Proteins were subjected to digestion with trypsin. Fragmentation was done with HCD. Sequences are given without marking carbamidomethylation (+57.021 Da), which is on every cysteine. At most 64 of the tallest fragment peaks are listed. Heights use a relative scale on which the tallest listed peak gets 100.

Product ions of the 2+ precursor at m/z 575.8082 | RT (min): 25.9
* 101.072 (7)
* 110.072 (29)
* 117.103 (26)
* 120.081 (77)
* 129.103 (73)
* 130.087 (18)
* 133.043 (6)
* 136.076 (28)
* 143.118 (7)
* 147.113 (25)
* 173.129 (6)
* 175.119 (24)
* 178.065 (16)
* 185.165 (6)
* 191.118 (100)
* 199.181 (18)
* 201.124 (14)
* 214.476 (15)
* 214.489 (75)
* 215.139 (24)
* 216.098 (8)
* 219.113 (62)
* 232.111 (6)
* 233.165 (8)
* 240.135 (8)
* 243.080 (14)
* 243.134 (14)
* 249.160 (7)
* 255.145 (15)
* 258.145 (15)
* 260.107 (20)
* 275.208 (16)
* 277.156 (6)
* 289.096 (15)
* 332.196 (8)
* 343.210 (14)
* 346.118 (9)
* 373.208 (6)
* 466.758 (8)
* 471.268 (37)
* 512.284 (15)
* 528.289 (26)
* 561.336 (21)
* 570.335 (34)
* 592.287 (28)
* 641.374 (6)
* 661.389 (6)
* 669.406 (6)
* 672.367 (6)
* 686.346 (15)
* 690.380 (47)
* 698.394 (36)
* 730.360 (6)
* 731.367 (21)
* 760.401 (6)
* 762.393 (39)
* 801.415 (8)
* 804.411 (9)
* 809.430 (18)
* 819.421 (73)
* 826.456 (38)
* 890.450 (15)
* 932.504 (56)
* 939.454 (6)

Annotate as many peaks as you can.
147.113 is y1 +K, 275.208 is y2 +K, 561.336 is y5 +TNA, 690.380 is y6 +E, 819.421 is y7 +E, 932.504 is y8 +L, 466.758 is y8++, 219.113 is b2 +AF, 332.196 is b3 +L, 129.103 is y1-H2O, 130.087 is y1-NH3, 672.367 is y6-H2O, 801.415 is y7-H2O, 191.118 is a2, 120.081 is immonium F

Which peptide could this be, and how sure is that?
- AFLEETNAKK - almost certain

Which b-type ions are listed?
b2 and b3.